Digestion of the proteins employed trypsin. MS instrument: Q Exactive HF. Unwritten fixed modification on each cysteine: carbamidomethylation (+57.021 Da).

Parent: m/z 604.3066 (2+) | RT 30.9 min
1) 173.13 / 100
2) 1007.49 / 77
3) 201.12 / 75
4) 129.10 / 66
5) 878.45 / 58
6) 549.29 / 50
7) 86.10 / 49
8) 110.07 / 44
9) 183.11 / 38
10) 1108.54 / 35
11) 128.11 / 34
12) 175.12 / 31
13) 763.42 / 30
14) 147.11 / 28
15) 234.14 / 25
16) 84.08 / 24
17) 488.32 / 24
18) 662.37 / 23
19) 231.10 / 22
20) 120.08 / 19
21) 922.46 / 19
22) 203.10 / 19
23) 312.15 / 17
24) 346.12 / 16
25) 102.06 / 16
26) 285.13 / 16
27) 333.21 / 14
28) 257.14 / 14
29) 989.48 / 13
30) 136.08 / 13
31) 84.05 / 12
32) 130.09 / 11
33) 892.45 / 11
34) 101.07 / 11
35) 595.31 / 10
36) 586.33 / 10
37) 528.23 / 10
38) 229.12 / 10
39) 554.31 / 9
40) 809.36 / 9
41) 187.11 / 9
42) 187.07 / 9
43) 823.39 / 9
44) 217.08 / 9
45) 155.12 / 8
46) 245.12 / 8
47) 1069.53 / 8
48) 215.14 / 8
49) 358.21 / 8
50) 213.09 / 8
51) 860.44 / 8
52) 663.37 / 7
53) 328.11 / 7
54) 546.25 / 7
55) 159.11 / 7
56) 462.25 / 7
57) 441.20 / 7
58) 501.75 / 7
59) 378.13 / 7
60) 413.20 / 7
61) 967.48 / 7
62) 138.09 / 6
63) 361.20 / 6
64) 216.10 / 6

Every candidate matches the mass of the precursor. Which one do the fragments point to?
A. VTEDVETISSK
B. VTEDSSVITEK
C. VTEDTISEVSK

VTEDTISEVSK, option C.

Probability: 99%
Assigned peaks: [(84.05, "Imm-E-H2O"), (84.08, "Imm-K-NH3"), (86.10, "Imm-L/I"), (102.06, "Imm-E"), (129.10, "y1-H2O+"), (130.09, "y1-NH3+"), (147.11, "y1+"), (159.11, "internal VS-CO"), (173.13, "a2+"), (183.11, "b2-H2O+"), (187.11, "internal VS"), (201.12, "b2+"), (203.10, "internal TE-CO"), (213.09, "internal TE-H2O"), (215.14, "internal TI"), (217.08, "internal DT"), (229.12, "internal EV"), (231.10, "internal TE"), (234.14, "y2+"), (312.15, "b3-H2O+"), (328.11, "internal TED-H2O"), (333.21, "y3+"), (346.12, "internal TED"), (462.25, "y4+"), (528.23, "b5-H2O+"), (549.29, "y5+"), (662.37, "y6+"), (763.42, "y7+"), (860.44, "y8-H2O+"), (878.45, "y8+"), (989.48, "y9-H2O+"), (1007.49, "y9+"), (1108.54, "y10+")]